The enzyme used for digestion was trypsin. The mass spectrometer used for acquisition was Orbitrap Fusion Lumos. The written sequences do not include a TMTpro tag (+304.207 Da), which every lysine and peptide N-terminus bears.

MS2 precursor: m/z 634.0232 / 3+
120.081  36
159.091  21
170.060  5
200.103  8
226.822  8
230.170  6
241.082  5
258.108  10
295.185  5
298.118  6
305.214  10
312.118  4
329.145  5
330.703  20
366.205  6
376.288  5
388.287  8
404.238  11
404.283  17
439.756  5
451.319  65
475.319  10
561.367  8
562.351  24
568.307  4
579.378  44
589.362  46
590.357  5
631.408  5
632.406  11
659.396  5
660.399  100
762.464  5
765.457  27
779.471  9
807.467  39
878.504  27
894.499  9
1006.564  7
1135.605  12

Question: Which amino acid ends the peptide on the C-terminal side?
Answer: Lysine, K.

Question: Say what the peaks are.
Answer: y1 +K 451.319 | y2 +Q 579.378 | y3 +W 765.457 | y4 +E 894.499 | b1 +V 404.283 | b2 +A 475.319 | b3 +N 589.362 | b4 +A 660.399 | b5 +F 807.467 | b6 +A 878.504 | b7 +Q 1006.564 | b8 +E 1135.605 | y2-17 562.351 | a1 376.288 | a3 561.367 | a4 632.406 | a5 779.471 | internal AQ 200.103 | internal QE 258.108 | internal AQE 329.145 | imm. F 120.081 | imm. W 159.091 | intact tag 305.214

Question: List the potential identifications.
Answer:
#1 VANAFAQEWQK - 99%

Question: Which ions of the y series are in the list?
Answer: y1, y2, y3 and y4.

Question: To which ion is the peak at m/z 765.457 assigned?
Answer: For m/z 765.457, the assignment is y3: the last 3 residues (WQK), charge 1+.